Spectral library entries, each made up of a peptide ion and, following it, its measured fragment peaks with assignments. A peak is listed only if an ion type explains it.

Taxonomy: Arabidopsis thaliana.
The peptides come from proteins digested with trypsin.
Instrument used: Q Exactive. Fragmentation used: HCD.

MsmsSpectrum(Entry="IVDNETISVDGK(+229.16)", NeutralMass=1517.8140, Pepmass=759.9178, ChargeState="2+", peaks=[
    (185.166, 37, "a2"),
    (213.160, 18, "b2"),
    (230.079, 17, "internal-DN"),
    (230.171, 79, "whole tag"),
    (244.094, 11, "internal-NE"),
    (327.131, 9, "internal-NET-H2O"),
    (328.189, 5, "b3"),
    (329.148, 7, "internal-VDN"),
    (345.143, 7, "internal-NET"),
    (359.123, 14, "internal-DNE"),
    (376.277, 22, "y1"),
    (433.299, 93, "y2"),
    (442.231, 6, "b4"),
    (458.187, 8, "internal-VDNE"),
    (460.172, 7, "internal-DNET"),
    (548.327, 50, "y3"),
    (571.276, 7, "b5"),
    (647.399, 27, "y4"),
    (716.419, 7, "y5-H2O"),
    (734.427, 100, "y5"),
    (750.914, 7, "prec-H2O^2"),
    (847.515, 33, "y6"),
    (848.530, 9, "y6+i"),
    (948.560, 25, "y7"),
    (1077.607, 6, "y8"),
    (1288.654, 7, "y10-H2O"),
    (1306.690, 6, "y10")
])
P(correct): 90%